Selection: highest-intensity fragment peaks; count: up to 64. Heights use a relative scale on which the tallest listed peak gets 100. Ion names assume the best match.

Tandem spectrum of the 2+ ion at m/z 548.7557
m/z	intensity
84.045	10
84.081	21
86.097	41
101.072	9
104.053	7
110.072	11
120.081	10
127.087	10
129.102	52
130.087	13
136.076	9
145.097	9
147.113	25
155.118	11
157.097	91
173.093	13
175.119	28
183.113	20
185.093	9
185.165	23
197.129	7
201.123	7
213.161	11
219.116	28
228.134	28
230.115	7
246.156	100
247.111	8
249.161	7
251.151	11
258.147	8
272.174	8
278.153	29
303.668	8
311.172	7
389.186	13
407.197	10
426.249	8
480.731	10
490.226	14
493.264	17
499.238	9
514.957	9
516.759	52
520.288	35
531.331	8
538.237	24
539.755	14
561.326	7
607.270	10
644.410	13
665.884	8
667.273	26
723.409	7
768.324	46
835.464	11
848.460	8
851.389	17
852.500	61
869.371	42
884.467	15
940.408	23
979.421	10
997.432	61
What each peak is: immonium E-H2O 84.05, immonium K-NH3 84.08, immonium M 104.05, a2 129.10, y1-NH3 130.09, internal-AT-CO 145.10, y1 147.11, b2 157.10, internal-AT 173.09, b3 228.13, internal-GAT 230.12, y2 278.15, b4-H2O 311.17, y3-H2O 389.19, y3 407.20, y4 538.24, y5 667.27, y6 768.32, y7 869.37, y8 940.41, y9-H2O 979.42, y9 997.43
Interpretation: VGATTEMEMK
Conf.: near certain
Not ruled out: -
Modifications: none
Monoisotopic mass: 1095.4940 Da
Cleavages seen: 9 of 9
Observed mass: 1095.497 Da

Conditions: Experimental condition: organism: unclassified Chromatiaceae bacterium; strain: isolate SS13; material: cells. The proteins underwent trypsin digestion. Instrument used: Q Exactive HF.